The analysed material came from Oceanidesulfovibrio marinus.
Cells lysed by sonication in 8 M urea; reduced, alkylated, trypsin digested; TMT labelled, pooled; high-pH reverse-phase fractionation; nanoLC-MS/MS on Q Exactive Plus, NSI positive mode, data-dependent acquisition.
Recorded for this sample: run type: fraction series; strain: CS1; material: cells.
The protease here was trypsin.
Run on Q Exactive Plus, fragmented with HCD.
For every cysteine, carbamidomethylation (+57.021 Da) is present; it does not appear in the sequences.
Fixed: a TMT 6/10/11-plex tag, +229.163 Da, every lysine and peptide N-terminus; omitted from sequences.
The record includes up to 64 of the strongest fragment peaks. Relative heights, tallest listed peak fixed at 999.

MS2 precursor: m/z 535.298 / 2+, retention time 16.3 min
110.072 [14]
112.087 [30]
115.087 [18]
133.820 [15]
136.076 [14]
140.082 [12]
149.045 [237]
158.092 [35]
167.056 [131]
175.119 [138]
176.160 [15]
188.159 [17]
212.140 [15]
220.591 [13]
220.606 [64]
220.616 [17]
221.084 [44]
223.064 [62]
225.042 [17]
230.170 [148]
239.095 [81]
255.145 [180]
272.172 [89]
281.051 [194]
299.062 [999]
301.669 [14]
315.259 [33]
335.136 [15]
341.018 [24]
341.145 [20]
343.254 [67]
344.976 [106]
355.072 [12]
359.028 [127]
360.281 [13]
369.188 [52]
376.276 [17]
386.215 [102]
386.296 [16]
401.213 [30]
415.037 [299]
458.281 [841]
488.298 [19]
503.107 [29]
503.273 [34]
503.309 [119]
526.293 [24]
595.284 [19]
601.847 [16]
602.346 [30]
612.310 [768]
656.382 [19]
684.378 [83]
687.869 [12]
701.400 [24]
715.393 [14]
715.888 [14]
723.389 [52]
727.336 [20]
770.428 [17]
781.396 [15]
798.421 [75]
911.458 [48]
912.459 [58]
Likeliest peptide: LDPENPR 0.98
Modified residues: only the fixed ones
Molecular formula: C43[13C]4H77N12[15N]O15
Species: Oceanidesulfovibrio marinus
Neutral mass: 1068.581 Da
Order not shown by the fragments: P3-E4
Fragment annotation: b2 458.281, y5 612.310, y2-NH3 255.145, whole tag 230.170, y1 175.119, y3 386.215, y2 272.172, b4 684.378, b5 798.421, b1 343.254, y3-NH3 369.188, y1-NH3 158.092, a1 315.259, imm. R-NH3 112.087, prec-H2O^2 526.293, y6 727.336, internal PEN 341.145, a4 656.382, y5-NH3 595.284, a5 770.428, b5-NH3 781.396